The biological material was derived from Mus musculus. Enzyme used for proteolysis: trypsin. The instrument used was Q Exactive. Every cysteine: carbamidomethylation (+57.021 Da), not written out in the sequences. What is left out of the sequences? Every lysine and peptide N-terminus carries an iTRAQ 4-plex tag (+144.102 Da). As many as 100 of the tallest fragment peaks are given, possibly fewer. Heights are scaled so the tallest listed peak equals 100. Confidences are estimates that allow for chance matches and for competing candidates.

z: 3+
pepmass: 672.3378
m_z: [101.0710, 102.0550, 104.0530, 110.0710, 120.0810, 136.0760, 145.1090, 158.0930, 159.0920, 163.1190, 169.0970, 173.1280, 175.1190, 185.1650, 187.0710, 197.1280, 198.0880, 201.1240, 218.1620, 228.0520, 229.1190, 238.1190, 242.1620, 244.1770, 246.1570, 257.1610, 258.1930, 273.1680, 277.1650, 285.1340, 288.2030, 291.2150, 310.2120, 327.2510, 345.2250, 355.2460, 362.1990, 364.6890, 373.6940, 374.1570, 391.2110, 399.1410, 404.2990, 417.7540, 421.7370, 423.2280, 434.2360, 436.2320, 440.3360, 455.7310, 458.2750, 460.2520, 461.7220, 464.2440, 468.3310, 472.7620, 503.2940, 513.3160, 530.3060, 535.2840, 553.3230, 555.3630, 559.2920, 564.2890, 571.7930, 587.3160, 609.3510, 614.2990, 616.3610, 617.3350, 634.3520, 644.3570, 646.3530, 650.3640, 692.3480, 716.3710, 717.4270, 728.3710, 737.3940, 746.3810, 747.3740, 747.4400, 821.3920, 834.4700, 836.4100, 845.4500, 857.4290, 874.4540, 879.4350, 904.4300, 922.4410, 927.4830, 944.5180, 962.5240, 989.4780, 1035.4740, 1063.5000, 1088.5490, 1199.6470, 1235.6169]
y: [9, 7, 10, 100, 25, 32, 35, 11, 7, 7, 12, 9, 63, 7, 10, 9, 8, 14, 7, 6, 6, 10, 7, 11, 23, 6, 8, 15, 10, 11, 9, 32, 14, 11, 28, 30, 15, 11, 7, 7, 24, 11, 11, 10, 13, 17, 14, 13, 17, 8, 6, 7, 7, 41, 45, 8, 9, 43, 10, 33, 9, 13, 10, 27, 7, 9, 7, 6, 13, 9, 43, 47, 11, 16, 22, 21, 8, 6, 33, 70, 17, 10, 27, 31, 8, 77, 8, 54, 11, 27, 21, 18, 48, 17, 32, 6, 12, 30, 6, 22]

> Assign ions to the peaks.
175.1190	y1
944.5180	y9-H2O
634.3520	y6
145.1090	whole tag
535.2840	y5
136.0760	Y immonium
834.4700	y8
821.3920	b5
904.4300	b6-H2O
564.2890	b3
692.3480	b4
922.4410	b6
962.5240	y9
273.1680	b1
434.2360	y4
436.2320	b2
158.0930	y1-NH3
747.4400	y7
104.0530	M immonium
101.0710	Q immonium
472.7620	y9-H2O^2
102.0550	E immonium
1035.4740	b7-H2O

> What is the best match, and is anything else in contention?
QYQQETMQSLVTATSR
Reliability: 99%

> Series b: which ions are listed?
b1, b2, b3, b4, b5 and b6.

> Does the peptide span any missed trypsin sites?
The peptide contains none.

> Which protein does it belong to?
Solute carrier family 35 member E2A (Slc35e2a, Q8C811), residues 372 to 387.

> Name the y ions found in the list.
y1, y4, y5, y6, y7, y8 and y9.